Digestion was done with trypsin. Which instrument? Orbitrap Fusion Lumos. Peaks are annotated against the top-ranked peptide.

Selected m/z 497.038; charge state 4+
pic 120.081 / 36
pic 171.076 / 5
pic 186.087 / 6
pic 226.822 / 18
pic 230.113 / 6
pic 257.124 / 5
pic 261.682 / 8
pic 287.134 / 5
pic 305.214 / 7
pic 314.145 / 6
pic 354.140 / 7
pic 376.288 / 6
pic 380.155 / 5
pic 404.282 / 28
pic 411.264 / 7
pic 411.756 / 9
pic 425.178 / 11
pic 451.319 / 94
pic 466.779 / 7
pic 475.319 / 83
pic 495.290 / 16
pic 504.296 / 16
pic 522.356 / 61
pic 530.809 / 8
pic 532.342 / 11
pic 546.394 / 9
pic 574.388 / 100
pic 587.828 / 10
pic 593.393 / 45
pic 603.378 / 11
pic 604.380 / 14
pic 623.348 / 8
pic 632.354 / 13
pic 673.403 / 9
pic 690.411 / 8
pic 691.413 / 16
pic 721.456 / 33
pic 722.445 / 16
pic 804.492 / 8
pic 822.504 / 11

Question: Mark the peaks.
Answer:
  451.319 y1 +K(tmtpro)
  522.356 y2 +A
  261.682 y2²⁺
  593.393 y3 +A
  404.282 b1 +(tmtpro)-V
  475.319 b2 +A
  574.388 b3 +V
  721.456 b4 +F
  822.504 b5 +T
  804.492 b5-H2O
  376.288 a1
  546.394 a3
  186.087 int(QG)
  230.113 int(TQ)
  257.124 int(QGA)
  287.134 int(TQG)
  314.145 int(GANA)
  120.081 imm F
  305.214 intact tag

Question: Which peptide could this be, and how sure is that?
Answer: (tmtpro)-VAVFTQGANAEAAK(tmtpro) (secure, 99%)